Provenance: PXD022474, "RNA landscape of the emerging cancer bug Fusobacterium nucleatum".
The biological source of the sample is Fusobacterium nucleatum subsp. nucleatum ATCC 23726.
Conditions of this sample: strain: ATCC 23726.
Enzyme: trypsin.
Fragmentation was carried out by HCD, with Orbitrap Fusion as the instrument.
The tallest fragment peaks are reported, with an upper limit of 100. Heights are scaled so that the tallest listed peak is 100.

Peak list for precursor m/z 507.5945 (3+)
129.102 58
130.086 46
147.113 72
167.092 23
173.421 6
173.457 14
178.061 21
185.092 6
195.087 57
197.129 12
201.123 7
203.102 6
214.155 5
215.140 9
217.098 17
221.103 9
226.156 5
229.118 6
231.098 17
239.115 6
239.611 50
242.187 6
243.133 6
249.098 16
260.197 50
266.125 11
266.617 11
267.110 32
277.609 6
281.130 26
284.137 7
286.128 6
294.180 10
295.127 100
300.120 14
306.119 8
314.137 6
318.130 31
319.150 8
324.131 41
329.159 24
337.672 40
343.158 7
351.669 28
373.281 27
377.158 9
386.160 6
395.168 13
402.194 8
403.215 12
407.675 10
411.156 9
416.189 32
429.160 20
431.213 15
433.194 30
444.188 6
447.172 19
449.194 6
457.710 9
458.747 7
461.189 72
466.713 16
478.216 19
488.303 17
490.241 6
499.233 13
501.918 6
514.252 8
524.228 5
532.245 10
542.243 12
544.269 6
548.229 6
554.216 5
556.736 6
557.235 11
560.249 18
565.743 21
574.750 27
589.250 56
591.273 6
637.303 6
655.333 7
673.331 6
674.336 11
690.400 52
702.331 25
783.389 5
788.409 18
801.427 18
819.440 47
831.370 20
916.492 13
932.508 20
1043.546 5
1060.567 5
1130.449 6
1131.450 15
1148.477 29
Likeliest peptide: GHEHQLETTDILK
Certainty: confident, 99%
Molecular formula: C65H105N19O23; Calculated monoisotopic mass: 1519.7631 Da; Share of listed intensity explained: 67%; Backbone bonds with an ion: 11 of 12; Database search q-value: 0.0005; From protein: Outer membrane protein transport protein, Ompp1/FadL/TodX family (HMPREF0397_0080, D5RA45); Position in protein: 297-309; Order taken from the database: G1-H2
Annotated peaks: 129.102 = y1-H2O, 130.086 = y1-NH3, 147.113 = y1, 167.092 = a2, 185.092 = internal TT-H2O, 195.087 = b2, 201.123 = internal DI-CO, 203.102 = internal TT, 215.140 = internal LE-CO, 229.118 = internal DI, 231.098 = b4^2+, 239.115 = internal HE-CO, 242.187 = y2-H2O, 243.133 = internal LE, 249.098 = internal HE-H2O, 260.197 = y2, 266.125 = internal HQ, 267.110 = internal HE, 295.127 = b5^2+, 300.120 = internal TTD-H2O, 306.119 = b3-H2O, 318.130 = internal TTD, 324.131 = b3, 343.158 = b6-NH3^2+, 351.669 = b6^2+, 373.281 = y3, 377.158 = internal EHQ-H2O, 395.168 = internal EHQ, 407.675 = b7-NH3^2+, 416.189 = b7^2+, 431.213 = internal TTDI, 433.194 = a4, 447.172 = internal ETTD, 457.710 = b8-H2O^2+, 461.189 = b4, 466.713 = b8^2+, 488.303 = y4, 501.918 = prec-NH3^3+, 565.743 = b10-H2O^2+, 574.750 = b10^2+, 589.250 = b5, 655.333 = y11-NH3^2+, 674.336 = a6, 690.400 = y6, 702.331 = b6, 801.427 = y7-H2O, 819.440 = y7, 831.370 = b7